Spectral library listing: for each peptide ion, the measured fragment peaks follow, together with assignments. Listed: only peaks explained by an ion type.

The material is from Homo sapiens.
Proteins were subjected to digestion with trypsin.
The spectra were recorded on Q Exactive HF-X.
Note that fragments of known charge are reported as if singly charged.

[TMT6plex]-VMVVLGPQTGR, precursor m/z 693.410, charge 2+
230.171 -> 999 "cleaved tag"
1385.818 -> 544 "p"
329.240 -> 261 "b1"
559.349 -> 222 "b3"
1057.585 -> 220 "y10"
658.419 -> 207 "b4"
301.244 -> 197 "a1"
460.280 -> 190 "b2"
175.119 -> 157 "y1"
615.322 -> 105 "y6"
828.525 -> 101 "b6"
771.502 -> 84 "b5"
827.476 -> 83 "y8"
728.407 -> 82 "y7"
926.544 -> 77 "y9"
101.071 -> 60 "imm. Q"
158.093 -> 58 "y1-NH3"
598.295 -> 55 "y6-NH3"
541.274 -> 44 "y5-NH3"
531.354 -> 43 "a3"
112.087 -> 41 "imm. R-NH3"
384.189 -> 36 "int. GPQT"
283.141 -> 35 "int. GPQ"
558.300 -> 33 "y5"
232.141 -> 33 "y2"
316.162 -> 31 "y3-NH3"
330.185 -> 25 "int. MVV"
215.114 -> 25 "y2-NH3"
333.188 -> 22 "y3"
Posterior probability: 0.99

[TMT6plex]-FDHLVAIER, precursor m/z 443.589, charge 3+
492.267 -> 999 "b2"
102.055 -> 998 "imm. E"
230.171 -> 907 "cleaved tag"
110.071 -> 636 "imm. H"
629.326 -> 623 "b3"
601.331 -> 392 "a3"
587.352 -> 331 "y5"
175.119 -> 327 "y1"
488.285 -> 262 "y4"
287.136 -> 108 "y2-NH3"
377.240 -> 63 "b1"
700.437 -> 51 "y6"
417.246 -> 47 "y3"
158.093 -> 39 "y1-NH3"
304.162 -> 37 "y2"
284.197 -> 36 "int. LVA"
611.316 -> 30 "b3-H2O"
Posterior probability: 0.99

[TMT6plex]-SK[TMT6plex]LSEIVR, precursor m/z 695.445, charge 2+
1389.889 -> 999 "p"
175.119 -> 312 "y1"
230.171 -> 283 "cleaved tag"
1003.621 -> 187 "b5"
1116.707 -> 113 "b6"
387.272 -> 48 "y3"
158.093 -> 48 "y1-NH3"
975.626 -> 44 "a5"
1215.777 -> 43 "b7"
1088.713 -> 42 "a6"
686.443 -> 29 "p-H2O(2+)"
112.087 -> 22 "imm. R-NH3"
874.578 -> 21 "b4"
274.188 -> 14 "y2"
157.109 -> 13 "y1-H2O"
317.203 -> 13 "b1"
787.547 -> 12 "b3"
674.462 -> 11 "b2"
1073.690 -> 11 "y7"
257.161 -> 11 "y2-NH3"
Posterior probability: 0.99